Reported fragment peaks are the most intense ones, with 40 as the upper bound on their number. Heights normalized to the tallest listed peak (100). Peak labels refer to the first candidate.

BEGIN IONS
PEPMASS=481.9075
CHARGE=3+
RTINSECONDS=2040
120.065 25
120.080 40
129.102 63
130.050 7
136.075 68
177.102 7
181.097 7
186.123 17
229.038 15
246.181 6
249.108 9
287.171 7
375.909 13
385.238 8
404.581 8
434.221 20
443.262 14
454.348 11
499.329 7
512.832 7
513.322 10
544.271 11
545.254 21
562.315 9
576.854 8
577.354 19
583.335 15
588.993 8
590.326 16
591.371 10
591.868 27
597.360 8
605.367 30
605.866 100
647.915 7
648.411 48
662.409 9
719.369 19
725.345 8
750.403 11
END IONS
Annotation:
- y2 +TE, 249.108
- y4 +GK, 434.221
- y6 +YQ, 725.345
- b3 +KSA, 287.171
- b5 +VG, 443.262
- b6 +F, 590.326
- b7 +E, 719.369
- y1-H2O, 130.050
- y5-H2O, 544.271
- y5-NH3, 545.254
- imm(F), 120.080
- imm(Y), 136.075
Match: KSAVGFEYQGKTE - 99%
Error: -2.4 ppm; Cleavages seen: 6 of 12; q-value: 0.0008; Species: Homo sapiens; Neutral mass: 1442.701 Da; Residues the ladder does not order: K1-A3, V4-G5, Y8-Q9, G10-K11, T12-E13

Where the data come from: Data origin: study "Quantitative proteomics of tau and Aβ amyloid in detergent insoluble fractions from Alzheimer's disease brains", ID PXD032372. The sample was obtained from Homo sapiens. Proteins were proteolysed with Lys-N. Setup: Orbitrap Eclipse, HCD.